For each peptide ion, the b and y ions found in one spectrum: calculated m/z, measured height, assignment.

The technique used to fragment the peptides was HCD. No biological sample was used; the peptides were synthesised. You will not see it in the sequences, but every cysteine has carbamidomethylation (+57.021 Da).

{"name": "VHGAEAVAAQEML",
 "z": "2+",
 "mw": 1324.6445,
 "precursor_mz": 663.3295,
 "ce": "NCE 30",
 "peak_list": [[132.102, 19, "y1"], [237.135, 12, "b2"], [263.142, 55, "y2"], [294.156, 5, "b3"], [332.674, 9, "b7^2"], [365.193, 6, "b4"], [368.193, 57, "b8^2"], [392.185, 7, "y3"], [403.711, 56, "b9^2"], [467.741, 18, "b10^2"], [494.236, 13, "b5"], [520.244, 4, "y4"], [532.262, 42, "b11^2"], [565.273, 43, "b6"], [591.281, 4, "y5"], [662.318, 3, "y6"], [664.341, 89, "b7"], [735.378, 100, "b8"], [806.416, 72, "b9"], [934.474, 42, "b10"], [1063.517, 69, "b11"], [1194.557, 4, "b12"]]}

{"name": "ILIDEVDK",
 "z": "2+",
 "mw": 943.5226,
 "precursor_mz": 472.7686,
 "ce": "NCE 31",
 "peak_list": [[147.113, 6, "y1"], [227.175, 29, "b2"], [262.140, 26, "y2"], [361.208, 14, "y3"], [490.251, 17, "y4"], [605.278, 35, "y5"], [718.362, 100, "y6"], [831.446, 42, "y7"]]}

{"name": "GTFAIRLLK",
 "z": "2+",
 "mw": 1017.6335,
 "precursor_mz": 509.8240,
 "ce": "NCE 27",
 "peak_list": [[147.113, 42, "y1"], [159.076, 19, "b2"], [260.197, 11, "y2"], [306.145, 11, "b3"], [323.687, 4, "b6^2"], [357.255, 8, "y6^2"], [373.281, 5, "y3"], [377.182, 14, "b4"], [380.229, 5, "b7^2"], [430.789, 100, "y7^2"], [436.771, 4, "b8^2"], [481.313, 16, "y8^2"], [529.382, 22, "y4"], [642.466, 45, "y5"], [646.367, 12, "b6"], [713.503, 69, "y6"], [759.451, 26, "b7"], [860.572, 54, "y7"], [872.535, 67, "b8"]]}

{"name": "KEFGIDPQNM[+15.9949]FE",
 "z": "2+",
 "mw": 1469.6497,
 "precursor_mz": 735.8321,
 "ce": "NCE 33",
 "peak_list": [[148.060, 52, "y1"], [258.145, 29, "b2"], [295.129, 48, "y2"], [405.213, 18, "b3"], [442.164, 13, "y3"], [462.235, 14, "b4"], [515.254, 18, "b9^2"], [556.207, 13, "y4"], [575.319, 61, "b5"], [588.771, 13, "b10^2"], [690.346, 100, "b6"], [781.319, 30, "y6"], [915.457, 36, "b8"], [1029.500, 15, "b9"], [1176.535, 11, "b10"]]}

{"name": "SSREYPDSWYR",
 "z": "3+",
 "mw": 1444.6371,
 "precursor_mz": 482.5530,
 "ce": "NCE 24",
 "peak_list": [[175.071, 2, "b2"], [175.119, 5, "y1"], [230.611, 1, "b4^2"], [262.634, 3, "y3^2"], [306.150, 8, "y4^2"], [312.143, 12, "b5^2"], [331.172, 2, "b3"], [338.182, 39, "y2"], [360.669, 17, "b6^2"], [412.190, 49, "y6^2"], [418.183, 12, "b7^2"], [460.215, 14, "b4"], [461.699, 7, "b8^2"], [493.722, 1, "y7^2"], [524.262, 30, "y3"], [611.294, 59, "y4"], [623.278, 100, "b5"], [636.294, 4, "y9^2"], [679.810, 4, "y10^2"], [726.321, 37, "y5"], [823.373, 20, "y6"], [835.358, 14, "b7"], [922.390, 7, "b8"]]}